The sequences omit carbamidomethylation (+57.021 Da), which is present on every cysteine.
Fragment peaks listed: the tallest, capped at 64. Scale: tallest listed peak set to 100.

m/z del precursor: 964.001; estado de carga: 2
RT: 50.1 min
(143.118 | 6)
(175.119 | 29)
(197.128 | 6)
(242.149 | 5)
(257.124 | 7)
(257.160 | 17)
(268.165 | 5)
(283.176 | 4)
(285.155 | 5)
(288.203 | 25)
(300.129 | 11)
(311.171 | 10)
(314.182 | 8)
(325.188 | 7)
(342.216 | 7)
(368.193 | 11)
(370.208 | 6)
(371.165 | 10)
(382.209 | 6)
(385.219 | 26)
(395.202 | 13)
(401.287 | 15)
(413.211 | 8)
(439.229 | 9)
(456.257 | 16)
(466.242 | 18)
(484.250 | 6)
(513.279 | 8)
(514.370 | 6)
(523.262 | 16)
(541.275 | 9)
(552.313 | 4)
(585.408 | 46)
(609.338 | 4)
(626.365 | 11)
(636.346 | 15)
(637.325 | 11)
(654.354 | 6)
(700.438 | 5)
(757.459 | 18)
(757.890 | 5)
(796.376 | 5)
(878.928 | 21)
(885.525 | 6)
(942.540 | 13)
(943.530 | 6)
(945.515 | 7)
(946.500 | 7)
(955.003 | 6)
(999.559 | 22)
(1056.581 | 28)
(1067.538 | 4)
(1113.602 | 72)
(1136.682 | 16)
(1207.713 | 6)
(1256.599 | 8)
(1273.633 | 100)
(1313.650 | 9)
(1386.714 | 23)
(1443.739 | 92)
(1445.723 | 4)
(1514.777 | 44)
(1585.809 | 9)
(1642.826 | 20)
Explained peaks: 175.119 y1; 288.203 y2; 401.287 y3; 514.370 y4; 585.408 y5; 700.438 y6; 757.459 y7; 885.525 y8; 942.540 y9; 999.559 y10; 1056.581 y11; 1113.602 y12; 1273.633 y13; 637.325 y13(2+); 1386.714 y14; 1443.739 y15; 1514.777 y16; 757.890 y16(2+); 1585.809 y17; 1642.826 y18; 285.155 b4; 413.211 b6; 484.250 b7; 541.275 b8; 654.354 b9; 1256.599 y13-NH3; 395.202 b6-H2O; 466.242 b7-H2O; 523.262 b8-H2O; 636.346 b9-H2O; 796.376 b10-H2O; 257.160 a4; 385.219 a6; 456.257 a7; 513.279 a8; 626.365 a9; 242.149 internal IGA; 257.124 internal GAAG; 300.129 internal GGGQ
Candidate peptides:
- GGGIGAAGLCGGGGQGDALILR	0.90
Share of listed intensity explained: 81%
Backbone bonds with an ion: 18 of 21
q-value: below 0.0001
Protein match: Probable acetyl-CoA acetyltransferase (atoB, Q0RDD4)
Observed mass: 1925.987 Da

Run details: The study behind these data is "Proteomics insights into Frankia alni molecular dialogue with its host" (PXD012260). Species of origin: Frankia alni ACN14a. Sample details: strain: ACN14a. Digested with trypsin. The data come from Q Exactive.